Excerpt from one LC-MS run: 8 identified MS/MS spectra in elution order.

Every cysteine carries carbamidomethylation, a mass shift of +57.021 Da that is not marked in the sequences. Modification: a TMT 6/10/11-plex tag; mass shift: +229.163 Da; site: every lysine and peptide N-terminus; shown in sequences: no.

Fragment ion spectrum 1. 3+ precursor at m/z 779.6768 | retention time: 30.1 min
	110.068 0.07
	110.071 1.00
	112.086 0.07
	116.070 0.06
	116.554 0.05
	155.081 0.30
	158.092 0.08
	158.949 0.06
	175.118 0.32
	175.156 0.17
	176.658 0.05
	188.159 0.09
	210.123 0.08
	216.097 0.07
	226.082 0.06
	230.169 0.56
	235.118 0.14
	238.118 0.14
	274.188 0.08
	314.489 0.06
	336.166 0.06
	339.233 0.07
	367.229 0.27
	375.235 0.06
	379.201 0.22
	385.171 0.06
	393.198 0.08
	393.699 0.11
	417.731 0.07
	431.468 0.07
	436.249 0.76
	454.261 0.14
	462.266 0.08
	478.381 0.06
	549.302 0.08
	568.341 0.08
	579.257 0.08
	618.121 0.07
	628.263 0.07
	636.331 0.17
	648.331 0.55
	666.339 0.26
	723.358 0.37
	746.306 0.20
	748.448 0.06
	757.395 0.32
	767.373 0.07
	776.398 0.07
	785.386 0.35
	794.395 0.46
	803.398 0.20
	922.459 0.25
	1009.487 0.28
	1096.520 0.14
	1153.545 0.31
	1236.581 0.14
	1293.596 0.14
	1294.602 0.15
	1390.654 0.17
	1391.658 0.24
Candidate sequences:
  HS(+79.97)PDHPGM(+15.99)GSSQASSSSSLR (0.98)
Monoisotopic mass: 2336.0055 Da; Matched intensity: 72%; Source protein: Mediator of RNA polymerase II transcription subunit 19 (MED19, A0JLT2); Residues: 225-244; Protein's organism: Homo sapiens
Interpreted peaks: 110.071 immonium H, 112.086 immonium R-NH3, 155.081 internal PG, 158.092 y1-NH3, 175.118 y1, 216.097 internal SQ, 230.169 intact tag, 235.118 internal HP, 339.233 a1, 367.229 b1, 375.235 y3, 393.198 b5-H3PO4++, 436.249 b2-H3PO4, 462.266 y4, 549.302 y5, 636.331 y6, 648.331 b4-H3PO4, 723.358 y7, 746.306 b4, 785.386 b5-H3PO4, 794.395 y8, 922.459 y9, 1009.487 y10, 1096.520 y11, 1153.545 y12, 1236.581 y13-CH4SO, 1293.596 y14-CH4SO, 1294.602 y14-CH4SO iso1, 1390.654 y15-CH4SO, 1391.658 y15-CH4SO iso1

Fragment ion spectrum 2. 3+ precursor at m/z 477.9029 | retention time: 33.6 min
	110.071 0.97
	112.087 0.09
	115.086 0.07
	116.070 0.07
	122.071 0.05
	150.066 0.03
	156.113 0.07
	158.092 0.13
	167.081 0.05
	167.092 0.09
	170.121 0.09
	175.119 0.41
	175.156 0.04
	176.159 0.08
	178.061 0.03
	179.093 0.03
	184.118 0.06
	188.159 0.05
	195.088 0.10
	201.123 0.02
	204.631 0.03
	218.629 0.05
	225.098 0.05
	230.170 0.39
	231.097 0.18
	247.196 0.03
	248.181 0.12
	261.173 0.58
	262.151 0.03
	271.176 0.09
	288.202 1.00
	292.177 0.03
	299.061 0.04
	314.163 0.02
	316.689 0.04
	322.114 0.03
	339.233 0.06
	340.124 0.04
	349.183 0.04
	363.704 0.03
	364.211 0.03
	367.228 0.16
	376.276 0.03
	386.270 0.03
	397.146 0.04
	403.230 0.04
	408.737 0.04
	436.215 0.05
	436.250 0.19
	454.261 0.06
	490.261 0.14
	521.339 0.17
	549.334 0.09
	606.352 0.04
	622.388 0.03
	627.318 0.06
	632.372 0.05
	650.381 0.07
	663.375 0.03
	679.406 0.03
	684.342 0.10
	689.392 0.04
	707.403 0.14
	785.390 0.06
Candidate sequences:
  HS(+79.97)LTGHSDIR (0.95)
Monoisotopic mass: 1430.6870 Da; Matched intensity: 66%; Source protein: Serine/threonine-protein kinase SIK3 (SIK3, Q9Y2K2); Residues: 977-986; Protein's organism: Homo sapiens
Interpreted peaks: 110.071 immonium H, 112.087 immonium R-NH3, 158.092 y1-NH3, 167.092 internal GH-CO, 175.119 y1, 184.118 b1++, 195.088 internal GH, 218.629 b2-H3PO4++, 225.098 internal HS, 230.170 intact tag, 271.176 y2-NH3, 288.202 y2, 314.163 y5++, 322.114 internal HSD-H2O, 339.233 a1, 340.124 internal HSD, 367.228 b1, 397.146 internal GHSD, 403.230 y3, 436.250 b2-H3PO4, 490.261 y4, 549.334 b3-H3PO4, 627.318 y5, 650.381 b4-H3PO4, 684.342 y6, 707.403 b5-H3PO4, 785.390 y7

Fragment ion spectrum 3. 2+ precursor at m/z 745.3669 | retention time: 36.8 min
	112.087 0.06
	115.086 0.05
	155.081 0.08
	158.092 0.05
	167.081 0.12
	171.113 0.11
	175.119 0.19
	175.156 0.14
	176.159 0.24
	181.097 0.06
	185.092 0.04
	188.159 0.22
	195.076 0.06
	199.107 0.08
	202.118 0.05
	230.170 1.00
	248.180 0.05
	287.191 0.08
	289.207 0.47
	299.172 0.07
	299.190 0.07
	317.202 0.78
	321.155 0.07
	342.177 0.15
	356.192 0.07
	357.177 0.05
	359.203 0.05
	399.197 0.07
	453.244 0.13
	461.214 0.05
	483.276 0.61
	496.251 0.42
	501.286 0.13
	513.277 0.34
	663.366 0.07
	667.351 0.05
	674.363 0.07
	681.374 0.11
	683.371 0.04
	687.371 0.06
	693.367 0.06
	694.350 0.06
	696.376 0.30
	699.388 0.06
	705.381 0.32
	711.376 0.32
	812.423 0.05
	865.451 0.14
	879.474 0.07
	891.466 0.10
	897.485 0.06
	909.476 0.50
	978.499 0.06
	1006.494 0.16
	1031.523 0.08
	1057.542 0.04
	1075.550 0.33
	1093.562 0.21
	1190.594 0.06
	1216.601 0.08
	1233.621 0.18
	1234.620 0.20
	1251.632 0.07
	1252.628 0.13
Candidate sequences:
  SPS(+79.97)PTPTPGPSR (0.95)
Monoisotopic mass: 1488.7177 Da; Matched intensity: 65%; Source protein: Histone H3-like centromeric protein A (CENPA, P49450); Residues: 17-28; Protein's organism: Homo sapiens
Interpreted peaks: 112.087 immonium R-NH3, 155.081 internal PG, 158.092 y1-NH3, 167.081 internal PS-H2O, 171.113 internal PT-CO, 175.119 y1, 181.097 internal PT-H2O, 185.092 internal PS, 199.107 internal PT, 230.170 intact tag, 289.207 a1, 317.202 b1, 342.177 y3-NH3, 356.192 y7++, 359.203 y3, 399.197 y4-NH3, 483.276 b3-H3PO4, 496.251 y5-NH3, 513.277 y5, 681.374 b5-H3PO4, 693.367 y7-H2O, 694.350 y7-NH3, 696.376 precursor-H3PO4++, 711.376 y7, 812.423 y8, 879.474 b7-H3PO4, 891.466 y9-H2O, 909.476 y9, 978.499 y10-H3PO4, 1075.550 y11-H3PO4

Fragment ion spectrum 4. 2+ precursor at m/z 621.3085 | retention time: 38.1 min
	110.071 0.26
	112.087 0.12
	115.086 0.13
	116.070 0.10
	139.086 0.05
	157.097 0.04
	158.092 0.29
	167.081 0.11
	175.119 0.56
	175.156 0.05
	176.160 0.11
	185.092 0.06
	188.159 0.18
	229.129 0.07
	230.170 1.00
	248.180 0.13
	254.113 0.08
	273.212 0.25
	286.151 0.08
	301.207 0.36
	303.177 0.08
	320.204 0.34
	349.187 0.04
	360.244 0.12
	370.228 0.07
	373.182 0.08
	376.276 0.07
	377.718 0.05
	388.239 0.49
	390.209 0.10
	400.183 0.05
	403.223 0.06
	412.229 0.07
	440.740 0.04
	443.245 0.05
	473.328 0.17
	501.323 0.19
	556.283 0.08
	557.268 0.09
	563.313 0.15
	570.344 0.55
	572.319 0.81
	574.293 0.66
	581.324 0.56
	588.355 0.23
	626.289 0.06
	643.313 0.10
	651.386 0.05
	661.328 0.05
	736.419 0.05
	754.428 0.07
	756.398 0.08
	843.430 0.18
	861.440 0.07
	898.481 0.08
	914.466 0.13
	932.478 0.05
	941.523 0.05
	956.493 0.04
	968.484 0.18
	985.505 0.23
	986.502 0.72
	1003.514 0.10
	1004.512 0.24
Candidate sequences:
  ASIS(+79.97)PSSGAR (0.98)
Monoisotopic mass: 1240.6016 Da; Matched intensity: 59%; Source protein: Zinc finger protein 101 (ZNF101, Q8IZC7); Residues: 149-158; Protein's organism: Homo sapiens
Interpreted peaks: 112.087 immonium R-NH3, 157.097 internal PS-CO, 158.092 y1-NH3, 167.081 internal PS-H2O, 175.119 y1, 185.092 internal PS, 229.129 y2-NH3, 230.170 intact tag, 273.212 a1, 286.151 y3-NH3, 301.207 b1, 303.177 y3, 360.244 a2, 370.228 b2-H2O, 373.182 y4-NH3, 388.239 b2, 390.209 y4, 400.183 internal PSSGA, 473.328 a3, 501.323 b3, 556.283 y6-H2O, 557.268 y6-NH3, 570.344 b4-H3PO4, 572.319 precursor-H3PO4++, 574.293 y6, 643.313 y7-H3PO4, 754.428 b6-H3PO4, 756.398 y8-H3PO4, 843.430 y9-H3PO4, 898.481 b8-H3PO4

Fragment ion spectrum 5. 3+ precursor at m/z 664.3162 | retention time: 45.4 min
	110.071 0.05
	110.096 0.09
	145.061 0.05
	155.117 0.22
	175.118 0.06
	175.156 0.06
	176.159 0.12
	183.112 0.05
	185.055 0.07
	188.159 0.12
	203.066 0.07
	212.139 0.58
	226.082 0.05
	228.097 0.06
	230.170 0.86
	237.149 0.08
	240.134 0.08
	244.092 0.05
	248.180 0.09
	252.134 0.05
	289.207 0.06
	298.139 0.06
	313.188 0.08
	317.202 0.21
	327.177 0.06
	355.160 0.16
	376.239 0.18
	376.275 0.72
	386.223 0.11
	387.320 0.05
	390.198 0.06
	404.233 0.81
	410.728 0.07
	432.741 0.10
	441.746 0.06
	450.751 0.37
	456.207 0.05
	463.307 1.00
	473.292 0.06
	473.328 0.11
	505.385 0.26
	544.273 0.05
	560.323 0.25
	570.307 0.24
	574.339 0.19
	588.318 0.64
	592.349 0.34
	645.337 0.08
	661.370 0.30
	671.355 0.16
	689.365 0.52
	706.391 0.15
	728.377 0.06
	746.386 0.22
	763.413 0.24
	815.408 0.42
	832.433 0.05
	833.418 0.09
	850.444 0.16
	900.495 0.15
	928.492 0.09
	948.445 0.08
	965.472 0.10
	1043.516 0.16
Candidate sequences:
  SSPSTGS(+79.97)LDSGNESK (0.98)
Monoisotopic mass: 1989.9298 Da; Matched intensity: 71%; Source protein: Arf-GAP with coiled-coil, ANK repeat and PH domain-containing protein 2 (ACAP2, Q15057); Residues: 378-392; Protein's organism: Homo sapiens
Interpreted peaks: 145.061 internal SG, 185.055 internal DS-H2O, 203.066 internal DS, 226.082 internal NE-H2O, 230.170 intact tag, 244.092 internal NE, 289.207 a1, 317.202 b1, 376.239 a2, 376.275 y1, 386.223 b2-H2O, 404.233 b2, 463.307 y2, 473.292 a3, 560.323 a4, 570.307 b4-H2O, 574.339 y3-H2O, 588.318 b4, 592.349 y3, 661.370 a5, 671.355 b5-H2O, 689.365 b5, 706.391 y4, 728.377 b6-H2O, 746.386 b6, 763.413 y5, 815.408 b7-H3PO4, 832.433 y6-H2O, 833.418 y6-NH3, 850.444 y6, 928.492 b8-H3PO4, 948.445 y7-NH3, 965.472 y7, 1043.516 b9-H3PO4

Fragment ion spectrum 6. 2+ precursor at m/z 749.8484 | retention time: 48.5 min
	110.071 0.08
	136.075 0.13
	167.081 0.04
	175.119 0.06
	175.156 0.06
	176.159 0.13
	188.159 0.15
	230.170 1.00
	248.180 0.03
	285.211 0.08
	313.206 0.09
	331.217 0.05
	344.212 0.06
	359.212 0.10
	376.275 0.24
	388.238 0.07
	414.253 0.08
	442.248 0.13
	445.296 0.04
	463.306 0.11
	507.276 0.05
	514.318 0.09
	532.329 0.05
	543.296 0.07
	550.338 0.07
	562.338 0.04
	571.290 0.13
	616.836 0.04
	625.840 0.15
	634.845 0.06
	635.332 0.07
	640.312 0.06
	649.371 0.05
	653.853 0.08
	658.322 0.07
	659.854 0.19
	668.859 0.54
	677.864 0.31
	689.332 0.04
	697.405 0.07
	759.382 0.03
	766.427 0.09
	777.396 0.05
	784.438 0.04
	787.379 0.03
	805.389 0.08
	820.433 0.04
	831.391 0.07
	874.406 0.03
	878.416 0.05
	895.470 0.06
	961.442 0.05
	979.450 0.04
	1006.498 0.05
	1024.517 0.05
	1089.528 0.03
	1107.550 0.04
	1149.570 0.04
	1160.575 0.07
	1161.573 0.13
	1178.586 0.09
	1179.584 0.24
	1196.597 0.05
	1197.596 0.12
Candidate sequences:
  M(+15.99)EES(+79.97)FSSK (0.90)
Monoisotopic mass: 1497.6828 Da; Matched intensity: 31%; Source protein: Lamina-associated polypeptide 2, isoforms beta/gamma (TMPO, P42167); Residues: 382-389; Protein's organism: Homo sapiens
Interpreted peaks: 230.170 intact tag, 376.275 y1, 442.248 b2-CH4SO, 445.296 y2-H2O, 463.306 y2, 532.329 y3-H2O, 550.338 y3, 571.290 b3-CH4SO, 697.405 y4, 766.427 y5-H3PO4, 895.470 y6-H3PO4, 1024.517 y7-H3PO4

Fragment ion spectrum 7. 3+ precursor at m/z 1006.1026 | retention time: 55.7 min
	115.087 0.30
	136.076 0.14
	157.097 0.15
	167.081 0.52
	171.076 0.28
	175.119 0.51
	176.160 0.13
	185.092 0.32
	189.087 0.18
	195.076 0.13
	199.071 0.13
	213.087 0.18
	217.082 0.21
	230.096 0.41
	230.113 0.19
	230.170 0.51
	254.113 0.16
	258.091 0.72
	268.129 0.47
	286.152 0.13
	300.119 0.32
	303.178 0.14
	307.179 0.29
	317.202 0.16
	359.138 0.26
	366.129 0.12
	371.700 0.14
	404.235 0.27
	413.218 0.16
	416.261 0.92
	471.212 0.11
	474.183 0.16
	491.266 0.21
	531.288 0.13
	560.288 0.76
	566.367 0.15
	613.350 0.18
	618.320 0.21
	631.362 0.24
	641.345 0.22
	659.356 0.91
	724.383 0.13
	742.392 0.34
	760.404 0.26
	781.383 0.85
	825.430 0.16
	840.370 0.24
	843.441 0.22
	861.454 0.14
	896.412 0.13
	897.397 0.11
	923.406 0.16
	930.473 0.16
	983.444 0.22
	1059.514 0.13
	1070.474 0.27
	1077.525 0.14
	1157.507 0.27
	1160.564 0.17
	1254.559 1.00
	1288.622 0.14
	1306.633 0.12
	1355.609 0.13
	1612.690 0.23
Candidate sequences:
  SSSS(+79.97)VTTSETQPCTPSSSDYSDLQR (0.95)
Monoisotopic mass: 3015.2855 Da; Matched intensity: 72%; Source protein: Vasodilator-stimulated phosphoprotein (VASP, P50552); Residues: 322-346; Protein's organism: Homo sapiens
Interpreted peaks: 136.076 immonium Y, 157.097 internal PS-CO, 167.081 internal PS-H2O, 171.076 internal TS-H2O, 175.119 y1, 185.092 internal PS, 189.087 internal TS, 199.071 internal SE-H2O, 217.082 internal SE, 230.096 internal PC-CO, 230.113 internal TQ, 230.170 intact tag, 258.091 internal PC, 286.152 y2-NH3, 303.178 y2, 317.202 b1, 359.138 internal PCT, 366.129 internal SDY, 404.235 b2, 416.261 y3, 474.183 internal PSSSD, 491.266 b3, 531.288 y4, 560.288 b4-H3PO4, 618.320 y5, 659.356 b5-H3PO4, 760.404 b6-H3PO4, 781.383 y6, 840.370 b6-H2O, 861.454 b7-H3PO4, 896.412 y7, 983.444 y8, 1070.474 y9, 1077.525 b9-H3PO4, 1157.507 y10, 1254.559 y11, 1306.633 b11-H3PO4, 1355.609 y12, 1612.690 y14

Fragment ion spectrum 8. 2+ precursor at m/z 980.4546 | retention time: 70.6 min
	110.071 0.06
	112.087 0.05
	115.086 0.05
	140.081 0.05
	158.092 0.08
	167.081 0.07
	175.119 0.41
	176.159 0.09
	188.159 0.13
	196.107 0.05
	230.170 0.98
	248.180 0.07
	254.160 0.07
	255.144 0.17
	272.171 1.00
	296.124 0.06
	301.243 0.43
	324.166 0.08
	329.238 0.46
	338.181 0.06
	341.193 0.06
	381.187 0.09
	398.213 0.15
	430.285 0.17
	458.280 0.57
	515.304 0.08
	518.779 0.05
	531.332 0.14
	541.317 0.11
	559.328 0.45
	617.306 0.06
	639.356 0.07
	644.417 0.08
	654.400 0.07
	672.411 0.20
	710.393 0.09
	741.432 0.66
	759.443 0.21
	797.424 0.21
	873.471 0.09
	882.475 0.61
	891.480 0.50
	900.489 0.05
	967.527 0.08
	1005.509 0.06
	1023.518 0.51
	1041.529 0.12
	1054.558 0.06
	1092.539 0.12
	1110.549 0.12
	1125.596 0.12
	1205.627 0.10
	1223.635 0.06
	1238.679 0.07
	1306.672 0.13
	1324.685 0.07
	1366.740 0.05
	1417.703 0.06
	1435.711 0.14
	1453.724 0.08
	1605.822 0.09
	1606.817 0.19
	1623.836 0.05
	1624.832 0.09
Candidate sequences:
  VETLS(+79.97)PESALQGS(+79.97)PR (0.98)
Monoisotopic mass: 1958.8954 Da; Matched intensity: 65%; Source protein: Forkhead box protein C2 (FOXC2, Q99958); Residues: 228-242; Protein's organism: Homo sapiens
Interpreted peaks: 112.087 immonium R-NH3, 158.092 y1-NH3, 175.119 y1, 230.170 intact tag, 254.160 y2-H2O, 255.144 y2-NH3, 272.171 y2, 301.243 a1, 329.238 b1, 341.193 y3-H3PO4, 398.213 y4-H3PO4, 430.285 a2, 458.280 b2, 531.332 a3, 541.317 b3-H2O, 559.328 b3, 639.356 y6-H3PO4, 644.417 a4, 654.400 b4-H2O, 672.411 b4, 710.393 y7-H3PO4, 741.432 b5-H3PO4, 797.424 y8-H3PO4, 967.527 b7-H3PO4, 1023.518 y10-H3PO4, 1054.558 b8-H3PO4, 1125.596 b9-H3PO4, 1238.679 b10-H3PO4, 1366.740 b11-H3PO4

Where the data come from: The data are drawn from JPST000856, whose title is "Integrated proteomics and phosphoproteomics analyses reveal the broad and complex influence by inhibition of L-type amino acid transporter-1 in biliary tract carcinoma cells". This sample is of Homo sapiens origin. Sample conditions: strain: KKU-100; material: biliary tract cancer cells; extract: IMAC phosphopeptide enrichment. Proteolytic enzyme: trypsin. Measured on Q Exactive.